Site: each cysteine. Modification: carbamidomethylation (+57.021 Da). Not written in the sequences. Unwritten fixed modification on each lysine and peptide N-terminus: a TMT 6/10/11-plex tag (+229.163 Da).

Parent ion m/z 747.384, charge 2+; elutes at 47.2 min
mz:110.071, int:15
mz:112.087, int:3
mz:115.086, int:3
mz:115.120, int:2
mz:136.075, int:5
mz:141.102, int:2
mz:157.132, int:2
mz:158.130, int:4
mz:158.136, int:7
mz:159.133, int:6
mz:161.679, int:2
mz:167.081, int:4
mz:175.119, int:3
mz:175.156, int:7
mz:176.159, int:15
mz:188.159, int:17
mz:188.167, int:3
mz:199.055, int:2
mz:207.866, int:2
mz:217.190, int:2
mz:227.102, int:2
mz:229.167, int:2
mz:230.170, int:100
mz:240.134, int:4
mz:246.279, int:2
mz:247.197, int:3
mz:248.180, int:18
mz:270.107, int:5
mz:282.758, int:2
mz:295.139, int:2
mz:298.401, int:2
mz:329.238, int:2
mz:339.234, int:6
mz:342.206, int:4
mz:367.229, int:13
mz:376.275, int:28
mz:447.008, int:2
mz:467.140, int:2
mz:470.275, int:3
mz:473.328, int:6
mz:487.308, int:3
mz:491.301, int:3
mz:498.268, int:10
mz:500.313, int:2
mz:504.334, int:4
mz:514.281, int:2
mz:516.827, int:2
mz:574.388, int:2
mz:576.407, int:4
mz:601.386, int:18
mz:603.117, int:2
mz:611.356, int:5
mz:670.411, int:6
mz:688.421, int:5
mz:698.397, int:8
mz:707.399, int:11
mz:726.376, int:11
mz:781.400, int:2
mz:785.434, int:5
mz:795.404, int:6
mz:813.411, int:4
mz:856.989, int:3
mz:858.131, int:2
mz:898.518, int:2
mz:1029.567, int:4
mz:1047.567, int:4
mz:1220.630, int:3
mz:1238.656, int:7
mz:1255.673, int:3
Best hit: HMLDS[Phospho]PQK
Confidence in the match: high
Modifications: phosphorylation on S5
Elemental formula: C56[13C]8H107N14[15N]2O20PS
Monoisotopic mass: 1492.7515 Da
Matched intensity: 54%
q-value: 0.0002
Species: Homo sapiens
Order not fixed by the main ion series: none
Assigned peaks: 110.071 imm. H | 230.170 intact tag | 339.234 a1 | 367.229 b1 | 376.275 y1 | 470.275 a2 | 487.308 y2-NH3 | 498.268 b2 | 504.334 y2 | 601.386 y3 | 611.356 b3 | 670.411 y4-H3PO4 | 698.397 precursor-H3PO4^2 | 726.376 b4 | 785.434 y5-H3PO4 | 795.404 b5-H3PO4 | 898.518 y6-H3PO4 | 1029.567 y7-H3PO4

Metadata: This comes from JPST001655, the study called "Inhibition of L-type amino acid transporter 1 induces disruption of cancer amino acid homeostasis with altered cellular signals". This one is from Homo sapiens. Conditions of this sample: material: biliary tract cancer cells; strain: KKU-213; time: 30 min; extract: Fe(III)-IMAC phosphopeptide enrichment. The peptides come from proteins digested with trypsin. Mass spectrometer: Q Exactive.